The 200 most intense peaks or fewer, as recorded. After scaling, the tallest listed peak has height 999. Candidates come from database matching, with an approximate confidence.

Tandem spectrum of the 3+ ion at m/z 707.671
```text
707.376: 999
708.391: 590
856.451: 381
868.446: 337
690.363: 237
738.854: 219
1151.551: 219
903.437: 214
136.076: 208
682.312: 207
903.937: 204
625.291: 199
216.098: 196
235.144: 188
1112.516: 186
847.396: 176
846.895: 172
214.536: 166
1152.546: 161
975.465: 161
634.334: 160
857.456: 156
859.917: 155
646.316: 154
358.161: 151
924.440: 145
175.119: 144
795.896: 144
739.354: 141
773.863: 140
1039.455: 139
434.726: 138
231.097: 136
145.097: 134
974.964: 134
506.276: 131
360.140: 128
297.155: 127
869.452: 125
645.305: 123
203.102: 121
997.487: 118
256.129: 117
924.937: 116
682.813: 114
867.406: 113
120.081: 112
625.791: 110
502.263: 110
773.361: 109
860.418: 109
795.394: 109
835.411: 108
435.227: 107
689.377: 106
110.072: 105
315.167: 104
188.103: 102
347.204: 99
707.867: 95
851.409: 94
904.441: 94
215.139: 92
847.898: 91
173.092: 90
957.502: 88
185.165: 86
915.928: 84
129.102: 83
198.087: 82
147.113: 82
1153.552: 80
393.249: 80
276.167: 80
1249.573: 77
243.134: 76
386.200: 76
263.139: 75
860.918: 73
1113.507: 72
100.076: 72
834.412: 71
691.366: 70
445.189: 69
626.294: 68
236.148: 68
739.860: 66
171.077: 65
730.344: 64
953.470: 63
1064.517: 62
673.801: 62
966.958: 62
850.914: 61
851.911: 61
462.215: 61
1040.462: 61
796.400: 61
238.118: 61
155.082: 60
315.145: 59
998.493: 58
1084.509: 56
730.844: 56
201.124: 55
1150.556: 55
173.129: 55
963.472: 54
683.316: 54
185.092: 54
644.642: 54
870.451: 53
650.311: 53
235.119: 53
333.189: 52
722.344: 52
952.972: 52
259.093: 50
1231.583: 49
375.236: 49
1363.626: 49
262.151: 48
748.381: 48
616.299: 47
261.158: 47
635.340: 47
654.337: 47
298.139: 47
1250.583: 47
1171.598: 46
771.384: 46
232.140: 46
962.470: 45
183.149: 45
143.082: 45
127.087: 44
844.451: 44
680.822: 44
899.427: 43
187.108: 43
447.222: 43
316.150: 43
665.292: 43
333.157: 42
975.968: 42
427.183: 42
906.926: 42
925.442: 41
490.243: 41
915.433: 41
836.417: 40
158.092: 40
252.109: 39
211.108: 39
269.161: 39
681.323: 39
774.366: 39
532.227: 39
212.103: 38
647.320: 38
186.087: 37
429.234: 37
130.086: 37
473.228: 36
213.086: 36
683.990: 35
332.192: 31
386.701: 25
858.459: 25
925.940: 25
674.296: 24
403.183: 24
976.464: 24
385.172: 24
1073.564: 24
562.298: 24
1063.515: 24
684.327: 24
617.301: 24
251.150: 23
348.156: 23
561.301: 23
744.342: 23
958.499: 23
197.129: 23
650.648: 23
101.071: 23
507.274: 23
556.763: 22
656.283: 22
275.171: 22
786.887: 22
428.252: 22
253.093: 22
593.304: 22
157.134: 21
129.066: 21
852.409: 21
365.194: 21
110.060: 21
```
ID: ATTEEILNHDEPHQMLSR
Confidence: 99%
Alternative assignments: none found
Molecular formula: C88H141N27O32S | Calculated mass: 2119.9957 Da | Cleavages seen: 17 of 17 | Order not shown by the fragments: none
Marked peaks: 175.119 is y1; 262.151 is y2; 375.236 is y3; 506.276 is y4; 634.334 is y5; 386.200 is y6²⁺; 868.446 is y7; 434.726 is y7²⁺; 997.487 is y8; 1112.516 is y9; 556.763 is y9²⁺; 1249.573 is y10; 625.291 is y10²⁺; 1363.626 is y11; 682.312 is y11²⁺; 738.854 is y12²⁺; 795.394 is y13²⁺; 859.917 is y14²⁺; 924.440 is y15²⁺; 974.964 is y16²⁺; 650.311 is y16³⁺; 683.990 is y17³⁺; 173.092 is b2; 403.183 is b4; 532.227 is b5; 645.305 is b6; 744.342 is b13²⁺; 158.092 is y1-NH3; 490.243 is y8-H2O²⁺; 673.801 is y11-NH3²⁺; 730.344 is y12-NH3²⁺; 786.887 is y13-NH3²⁺; 850.914 is y14-H2O²⁺; 915.433 is y15-H2O²⁺; 915.928 is y15-NH3²⁺; 155.082 is b2-H2O; 256.129 is b3-H2O; 385.172 is b4-H2O; 145.097 is a2; 360.140 is internal-TEE; 365.194 is internal-LNH; 101.071 is Imm-Q; 110.072 is Imm-H; 386.701 is y6²⁺ M+1; 435.227 is y7²⁺ M+1; 625.791 is y10²⁺ M+1; 626.294 is y10²⁺ M+2; 635.340 is y5 M+1; 650.648 is y16³⁺ M+1; 682.813 is y11²⁺ M+1; 683.316 is y11²⁺ M+2; 684.327 is y17³⁺ M+1; 730.844 is y12-NH3²⁺ M+1; 739.354 is y12²⁺ M+1; 739.860 is y12²⁺ M+2; 795.896 is y13²⁺ M+1; 796.400 is y13²⁺ M+2; 851.409 is y14-H2O²⁺ M+1; 851.911 is y14-H2O²⁺ M+2; 852.409 is y14-H2O²⁺ M+3; 860.418 is y14²⁺ M+1; 860.918 is y14²⁺ M+2; 869.452 is y7 M+1; 870.451 is y7 M+2; 924.937 is y15²⁺ M+1; 925.442 is y15²⁺ M+2; 925.940 is y15²⁺ M+3; 975.465 is y16²⁺ M+1; 975.968 is y16²⁺ M+2; 976.464 is y16²⁺ M+3; 998.493 is y8 M+1; 1250.583 is y10 M+1

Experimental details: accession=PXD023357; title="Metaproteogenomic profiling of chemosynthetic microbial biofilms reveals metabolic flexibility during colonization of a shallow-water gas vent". The sample: organism: microbial mat metagenome (Epsilon- and Gammaproteobacteria); material: filamentous microbial biofilm; setting: shallow-water marine gas vent, about 3 m depth; extract: total protein, Laemmli buffer and urea, in-gel trypsin digest; method: label-free nanoLC-MS/MS, C18, Q Exactive HF, data-dependent acquisition. Digestion: trypsin.